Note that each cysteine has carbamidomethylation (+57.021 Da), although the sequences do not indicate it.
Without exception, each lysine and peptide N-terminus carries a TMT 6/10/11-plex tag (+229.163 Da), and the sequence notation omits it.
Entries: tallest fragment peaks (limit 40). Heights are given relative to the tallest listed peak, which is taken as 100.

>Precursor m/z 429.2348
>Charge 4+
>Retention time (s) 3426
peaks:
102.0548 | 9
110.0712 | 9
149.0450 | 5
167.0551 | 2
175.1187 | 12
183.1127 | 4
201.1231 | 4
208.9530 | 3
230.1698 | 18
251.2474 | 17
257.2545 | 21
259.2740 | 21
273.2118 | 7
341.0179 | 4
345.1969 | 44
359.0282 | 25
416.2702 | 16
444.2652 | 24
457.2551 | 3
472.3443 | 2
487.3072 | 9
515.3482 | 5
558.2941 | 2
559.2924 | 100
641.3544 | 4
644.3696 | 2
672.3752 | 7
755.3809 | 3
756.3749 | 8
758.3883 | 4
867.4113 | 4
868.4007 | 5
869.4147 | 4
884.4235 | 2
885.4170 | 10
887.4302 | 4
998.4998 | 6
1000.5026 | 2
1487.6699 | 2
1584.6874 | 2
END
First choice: DVDLEDEHKR - 99%
Modified residues: only the fixed ones; Elemental formula: C67[13C]8H122N18[15N]2O25; Precursor mass error: +0.1 ppm; Share of listed intensity explained: 57%; Backbone bonds with an ion: 6 of 9; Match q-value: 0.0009; Organism: Mytilus galloprovincialis
Interpreted peaks: 102.0548 -> Imm-E | 110.0712 -> Imm-H | 175.1187 -> y1 | 230.1698 -> intact tag | 345.1969 -> b1 | 416.2702 -> a2 | 444.2652 -> b2 | 457.2551 -> y5^2+ | 515.3482 -> y2-17 | 559.2924 -> b3 | 672.3752 -> b4

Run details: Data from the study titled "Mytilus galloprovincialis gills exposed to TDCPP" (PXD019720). The sample originates from Mytilus galloprovincialis. The sample: run type: fraction series; material: gills; mixed conditions: control, solvent control (acetone) and TDCPP 10 µg/L at 7 and 28 days; extract: high pH reversed-phase peptide fraction; fraction: fraction 1. Digestion enzyme: trypsin. The mass spectrometer used for acquisition was LTQ Orbitrap Elite.